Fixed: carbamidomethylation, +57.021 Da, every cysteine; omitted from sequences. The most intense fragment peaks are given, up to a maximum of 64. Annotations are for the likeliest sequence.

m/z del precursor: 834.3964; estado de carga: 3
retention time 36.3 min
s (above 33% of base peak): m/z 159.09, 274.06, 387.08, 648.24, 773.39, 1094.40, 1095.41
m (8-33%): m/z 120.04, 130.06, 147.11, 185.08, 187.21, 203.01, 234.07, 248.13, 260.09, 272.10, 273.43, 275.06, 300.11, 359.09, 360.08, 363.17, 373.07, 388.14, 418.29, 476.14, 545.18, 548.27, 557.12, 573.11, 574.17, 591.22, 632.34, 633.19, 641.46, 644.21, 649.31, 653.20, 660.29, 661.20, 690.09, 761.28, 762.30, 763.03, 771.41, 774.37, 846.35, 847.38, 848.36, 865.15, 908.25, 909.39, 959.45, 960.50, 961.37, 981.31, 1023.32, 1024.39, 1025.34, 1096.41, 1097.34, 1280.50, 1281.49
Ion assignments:
147.11,y1
234.07,y2
418.29,y4
274.06,y5 2+
660.29,y6
773.39,y7
387.08,y7 2+
959.45,y8
981.31,y16 2+
653.20,b6
865.15,b14 2+
130.06,y1-NH3
260.09,a3
159.09,Imm-W
661.20,y6 isotope
774.37,y7 isotope
Proposed peptide: ESAHDINMDTWNQWILEAISK, good
Modified residues: none
Elemental formula: C110H165N29O36S
Mass error: -0.8 ppm
Matched intensity: 32%
Neutral mass: 2500.167 Da
Order taken from the database: E1-D5, N7-Q13, A18-I19

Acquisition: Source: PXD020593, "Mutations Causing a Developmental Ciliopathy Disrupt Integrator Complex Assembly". Species listed for the study: Drosophila melanogaster and Homo sapiens. For digestion, trypsin was used. The instrument in this experiment was Orbitrap Fusion. Low-resolution MS/MS; allow 0.5 m/z on fragment masses.